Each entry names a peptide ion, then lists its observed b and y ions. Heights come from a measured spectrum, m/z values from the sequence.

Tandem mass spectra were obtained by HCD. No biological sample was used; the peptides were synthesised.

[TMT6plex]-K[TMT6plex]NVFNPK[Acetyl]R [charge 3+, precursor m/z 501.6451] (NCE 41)
175.119 (999) [y1] 294.218 (100) [b1^2] 351.239 (340) [b2^2] 400.773 (440) [b3^2] 442.277 (270) [y3]
474.308 (380) [b4^2] 531.329 (829) [b5^2] 556.320 (180) [y4] 579.855 (120) [b6^2] 587.428 (50) [b1]
664.908 (130) [b7^2] 703.389 (270) [y5] 802.457 (70) [y6] 916.500 (200) [y7] 1061.651 (80) [b5]

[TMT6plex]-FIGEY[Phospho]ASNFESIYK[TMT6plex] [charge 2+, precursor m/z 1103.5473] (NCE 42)
376.276 (579) [y1] 377.239 (999) [b1] 490.323 (310) [b2] 539.339 (350) [y2] 547.344 (170) [b3]
652.423 (110) [y3] 676.387 (370) [b4] 739.455 (150) [y4] 868.498 (40) [y5] 919.416 (130) [b5]
990.453 (40) [b6] 1015.566 (40) [y6] 1191.528 (50) [b8]

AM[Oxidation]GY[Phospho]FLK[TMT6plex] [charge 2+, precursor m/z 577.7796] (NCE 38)
219.080 (260) [b2] 276.101 (150) [b3] 376.276 (999) [y1] 468.743 (20) [y5^2] 489.360 (579) [y2]
519.131 (80) [b4] 542.261 (10) [y6^2] 636.428 (589) [y3] 666.199 (10) [b5] 879.458 (100) [y4]
936.479 (539) [y5]

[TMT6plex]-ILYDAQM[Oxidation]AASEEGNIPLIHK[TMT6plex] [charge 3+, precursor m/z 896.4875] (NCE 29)
257.171 (60) [y2^2] 313.713 (90) [y3^2] 343.254 (160) [b1] 370.255 (20) [y4^2] 376.276 (340) [y1]
418.781 (450) [y5^2] 456.338 (50) [b2] 475.323 (40) [y6^2] 513.335 (340) [y2] 560.856 (40) [y8^2]
619.402 (30) [b3] 625.377 (30) [y9^2] 626.419 (130) [y3] 734.429 (160) [b4] 739.503 (30) [y4]
805.466 (80) [b5] 836.556 (999) [y5] 933.524 (200) [b6] 949.640 (50) [y6] 1080.560 (100) [b7]
1120.704 (100) [y8] 1151.597 (100) [b8] 1222.634 (160) [b9] 1249.747 (40) [y9] 1309.666 (70) [b10]
1378.789 (50) [y10] 1465.821 (60) [y11] 1536.858 (40) [y12] 1851.900 (50) [b15]

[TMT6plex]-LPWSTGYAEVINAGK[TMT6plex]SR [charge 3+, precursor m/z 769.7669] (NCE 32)
175.119 (115) [y1] 262.151 (38) [y2] 343.254 (999) [b1] 374.237 (38) [y5^2] 431.259 (38) [y6^2]
440.307 (64) [b2] 487.801 (64) [y7^2] 537.335 (166) [y8^2] 626.386 (102) [b3] 637.375 (64) [y10^2]
676.430 (90) [y4] 713.418 (90) [b4] 718.907 (26) [y11^2] 747.467 (90) [y5] 797.941 (115) [y13^2]
814.466 (77) [b5] 841.457 (205) [y14^2] 861.510 (295) [y6] 871.488 (243) [b6] 934.497 (128) [y15^2]
974.594 (256) [y7] 983.023 (730) [y16^2] 1034.551 (90) [b7] 1067.091 (38) [b16^2] 1073.663 (154) [y8]
1105.588 (64) [b8] 1202.705 (154) [y9] 1234.631 (166) [b9] 1273.743 (192) [y10] 1333.699 (26) [b10]
1436.806 (77) [y11] 1493.827 (128) [y12] 1594.875 (90) [y13] 1681.907 (141) [y14] 1867.986 (26) [y15]